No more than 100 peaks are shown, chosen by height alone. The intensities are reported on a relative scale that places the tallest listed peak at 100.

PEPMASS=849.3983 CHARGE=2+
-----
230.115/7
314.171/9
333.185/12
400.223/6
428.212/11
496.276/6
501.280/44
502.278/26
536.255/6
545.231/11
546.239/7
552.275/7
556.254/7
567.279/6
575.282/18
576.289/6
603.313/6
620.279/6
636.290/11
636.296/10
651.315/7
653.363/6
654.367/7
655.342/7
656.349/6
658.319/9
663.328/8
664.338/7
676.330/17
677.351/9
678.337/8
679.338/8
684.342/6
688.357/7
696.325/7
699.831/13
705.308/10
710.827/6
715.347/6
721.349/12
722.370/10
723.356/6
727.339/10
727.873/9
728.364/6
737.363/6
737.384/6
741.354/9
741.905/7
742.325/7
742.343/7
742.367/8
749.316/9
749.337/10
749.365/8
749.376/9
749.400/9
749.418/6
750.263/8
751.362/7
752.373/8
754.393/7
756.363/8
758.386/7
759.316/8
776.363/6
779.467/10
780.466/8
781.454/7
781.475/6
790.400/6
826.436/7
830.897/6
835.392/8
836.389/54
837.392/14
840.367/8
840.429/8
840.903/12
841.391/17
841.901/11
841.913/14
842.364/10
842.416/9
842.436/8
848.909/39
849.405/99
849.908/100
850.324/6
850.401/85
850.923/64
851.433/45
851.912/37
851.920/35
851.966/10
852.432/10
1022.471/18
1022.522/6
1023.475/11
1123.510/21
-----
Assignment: IDAQFTWN(deam)GYPAGTR - 0.99
Calculated monoisotopic mass: 1696.7845 Da
Error: -1.5 ppm
Share of listed intensity explained: 36%
Cleavages seen: 8 of 14
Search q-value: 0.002
Organism: Phocaeicola dorei
Precursor neutral mass: 1696.782 Da
Order taken from the database: I1-A3, G9-Y10, P11-A12, G13-R15
Assignments: 333.185 (y(3)), 501.280 (y(5)), 721.349 (y(7)), 836.389 (y(8)), 1022.471 (y(9)), 1123.510 (y(10)), 699.831 (y(12)++), 428.212 (b(4)), 575.282 (b(5)), 676.330 (b(6)), 658.319 (b(6)-H2O), 840.903 (precursor-NH3++), 849.405 (precursor++), 230.115 (int AGT), 502.278 (y(5) M+1), 576.289 (b(5) M+1), 837.392 (y(8) M+1), 849.908 (precursor++ M+1), 1023.475 (y(9) M+1)

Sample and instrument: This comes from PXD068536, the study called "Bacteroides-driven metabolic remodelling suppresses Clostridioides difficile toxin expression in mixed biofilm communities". The analysed material came from Phocaeicola dorei CL02T00C15. Sample conditions: strain: CL02T00C15; medium: SAB+ broth. Cleaved with trypsin. Instrument used: timsTOF Pro.